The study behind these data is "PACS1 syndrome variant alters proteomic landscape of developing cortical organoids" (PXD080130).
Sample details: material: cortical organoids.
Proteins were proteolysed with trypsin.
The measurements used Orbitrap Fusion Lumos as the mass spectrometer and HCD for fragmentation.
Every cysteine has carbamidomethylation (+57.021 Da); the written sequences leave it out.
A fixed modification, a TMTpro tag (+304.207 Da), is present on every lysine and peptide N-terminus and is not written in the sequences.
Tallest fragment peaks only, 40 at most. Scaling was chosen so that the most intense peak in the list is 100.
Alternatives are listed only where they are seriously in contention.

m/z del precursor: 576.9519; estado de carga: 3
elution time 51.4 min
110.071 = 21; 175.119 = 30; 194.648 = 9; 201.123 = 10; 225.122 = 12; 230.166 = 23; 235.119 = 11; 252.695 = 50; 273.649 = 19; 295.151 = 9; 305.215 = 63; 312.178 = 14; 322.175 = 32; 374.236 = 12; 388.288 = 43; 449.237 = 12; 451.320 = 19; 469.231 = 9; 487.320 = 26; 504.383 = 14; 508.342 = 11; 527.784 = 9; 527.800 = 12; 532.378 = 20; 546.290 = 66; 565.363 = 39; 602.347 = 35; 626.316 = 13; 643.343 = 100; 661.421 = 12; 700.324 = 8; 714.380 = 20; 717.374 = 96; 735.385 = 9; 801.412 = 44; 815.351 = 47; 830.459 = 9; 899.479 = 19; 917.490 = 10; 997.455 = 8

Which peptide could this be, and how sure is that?
* S[Phospho]LDDLSAPPHHR - very strong, 99%

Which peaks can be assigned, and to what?
110.071 [immonium H], 175.119 [y1], 201.123 [internal LS], 225.122 [y3(2+)], 235.119 [internal PH], 273.649 [y4(2+)], 295.151 [y2-NH3], 305.215 [intact tag], 312.178 [y2], 322.175 [y5(2+)], 449.237 [y3], 469.231 [internal PPHH], 487.320 [b2-H3PO4], 546.290 [y4], 602.347 [b3-H3PO4], 626.316 [y5-NH3], 643.343 [y5], 700.324 [b3], 714.380 [y6], 717.374 [b4-H3PO4], 801.412 [y7], 815.351 [b4], 830.459 [b5-H3PO4], 917.490 [b6-H3PO4], 997.455 [b6-H2O]

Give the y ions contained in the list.
y1, y2, y3, y4, y5, y6 and y7.

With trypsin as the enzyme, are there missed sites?
The peptide contains none.

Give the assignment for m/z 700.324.
That's b3 at m/z 700.324, in other words the first 3 residues (SLD), charge 1+.

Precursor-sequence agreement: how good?
The theoretical m/z is 576.9512, which gives an error of +1.3 ppm.